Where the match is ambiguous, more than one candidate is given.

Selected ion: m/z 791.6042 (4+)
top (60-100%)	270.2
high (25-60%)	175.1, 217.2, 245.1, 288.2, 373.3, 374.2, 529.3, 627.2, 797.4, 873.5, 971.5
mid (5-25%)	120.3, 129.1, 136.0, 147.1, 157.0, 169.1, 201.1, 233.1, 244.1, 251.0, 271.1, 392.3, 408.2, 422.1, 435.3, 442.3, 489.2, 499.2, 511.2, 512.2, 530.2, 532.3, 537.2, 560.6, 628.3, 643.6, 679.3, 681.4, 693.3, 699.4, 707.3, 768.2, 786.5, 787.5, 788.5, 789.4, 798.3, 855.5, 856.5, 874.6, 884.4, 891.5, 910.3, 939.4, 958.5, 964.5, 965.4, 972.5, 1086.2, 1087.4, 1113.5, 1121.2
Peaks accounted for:
y3 +PTR	373.3
y5 +S(ph)S	627.2
y7 +GL	797.4
y8 +S	884.4
y9 +S	971.5
y21++	1121.2
b3 +SSL	288.2
b4 +F	435.3
b5 +P	532.3
b6 +F	679.3
y5-H3PO4	529.3
y7-H3PO4	699.4
y9-H3PO4	873.5
b3-H2O	270.2
a2	147.1
y1 or b2	175.1
y8-H3PO4 or b14++	786.5
y5-H3PO4 13C	530.2
y5 13C	628.3
y7 13C	798.3
y9-H3PO4 13C	874.6
y9 13C	972.5
Ranking:
#1 SSLFPFEDAFLDDSHGDQALSSGLS(ph)SPTR - very likely, 85%
#2 SSLFPFEDAFLDDSHGDQALSSGLSS(ph)PTR - long shot, 15%
Elemental formula: C134H200N35O52P
Source protein: Cytoplasmic polyadenylation element-binding protein 3 (Cpeb3, Q7TN99)
Residues: 419-447
Protein's organism: Mus musculus
Neutral mass: 3162.388 Da

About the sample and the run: The biological material was derived from Mus musculus. Data were collected on Orbitrap Fusion Lumos. Fragment m/z values are accurate only to about 0.5.